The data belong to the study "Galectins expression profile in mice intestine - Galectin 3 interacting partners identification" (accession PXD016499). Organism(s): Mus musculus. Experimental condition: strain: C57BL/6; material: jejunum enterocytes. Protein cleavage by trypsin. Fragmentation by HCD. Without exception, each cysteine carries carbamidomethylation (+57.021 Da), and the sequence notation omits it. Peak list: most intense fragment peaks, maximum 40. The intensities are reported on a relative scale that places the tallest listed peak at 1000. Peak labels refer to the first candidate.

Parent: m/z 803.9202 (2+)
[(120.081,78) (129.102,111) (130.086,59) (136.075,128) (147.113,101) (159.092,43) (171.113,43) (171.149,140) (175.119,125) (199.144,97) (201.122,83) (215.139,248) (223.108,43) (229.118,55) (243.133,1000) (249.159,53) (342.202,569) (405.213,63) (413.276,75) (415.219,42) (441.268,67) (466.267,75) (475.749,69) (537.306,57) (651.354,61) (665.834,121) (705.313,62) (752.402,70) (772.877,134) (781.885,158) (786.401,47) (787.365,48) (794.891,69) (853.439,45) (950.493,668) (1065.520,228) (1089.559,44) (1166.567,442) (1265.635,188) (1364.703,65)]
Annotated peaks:
147.113  y1
466.267  y4
537.306  y5
853.439  y8
950.493  y9
475.749  y9++
1065.520  y10
1166.567  y11
1265.635  y12
1364.703  y13
243.133  b2
342.202  b3
441.268  b4
129.102  y1-H2O
130.086  y1-NH3
215.139  a2
413.276  a4
171.149  internal VV-CO
199.144  internal VV
201.122  internal VT
229.118  internal EV
415.219  internal VVTD
136.075  immonium Y
Putative peptide: LEVVTDPTTNAGYVK
How sure: 99%
PTMs: none
Monoisotopic mass: 1605.8250 Da
Precursor error: +0.5 ppm
Explained intensity: 79%
Bonds covered: 9 of 14
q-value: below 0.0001
Measured neutral mass: 1605.826 Da
Residues the ladder does not order: L1-E2, T8-N10, G12-V14